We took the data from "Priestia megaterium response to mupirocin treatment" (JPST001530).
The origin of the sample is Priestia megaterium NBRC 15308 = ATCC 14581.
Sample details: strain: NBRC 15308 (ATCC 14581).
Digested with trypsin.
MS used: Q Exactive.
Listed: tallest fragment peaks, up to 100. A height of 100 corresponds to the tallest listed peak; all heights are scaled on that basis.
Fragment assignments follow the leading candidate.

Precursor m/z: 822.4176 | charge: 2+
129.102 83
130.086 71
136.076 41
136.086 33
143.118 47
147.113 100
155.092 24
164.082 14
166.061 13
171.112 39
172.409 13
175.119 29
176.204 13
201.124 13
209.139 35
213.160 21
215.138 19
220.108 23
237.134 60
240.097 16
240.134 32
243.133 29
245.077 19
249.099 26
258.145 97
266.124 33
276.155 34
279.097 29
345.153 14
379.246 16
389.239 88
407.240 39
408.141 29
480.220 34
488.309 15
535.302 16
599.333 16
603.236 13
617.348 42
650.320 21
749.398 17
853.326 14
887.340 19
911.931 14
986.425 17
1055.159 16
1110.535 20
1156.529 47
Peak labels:
  147.11 y1
  276.16 y2
  389.24 y3
  488.31 y4
  617.35 y5
  171.11 b2
  407.24 b4
  535.30 b5
  650.32 b6
  749.40 b7
  1156.53 b10
  129.10 y1-H2O
  130.09 y1-NH3
  258.15 y2-H2O
  599.33 y5-H2O
  143.12 a2
  379.25 a4
  209.14 int(VH-CO)
  213.16 int(VL)
  215.14 int(LE-CO)
  237.13 int(VH)
  243.13 int(LE)
  245.08 int(DE)
  266.12 int(HQ)
  279.10 int(YD)
  408.14 int(YDE)
  480.22 int(VHQD)
  136.08 imm. Y
Putative peptide: AVVHQDVYDEVLEK
Confidence: confident
Other possibilities: none
PTMs: none
Molecular formula: C73H114N18O25
Theoretical neutral mass: 1642.8203 Da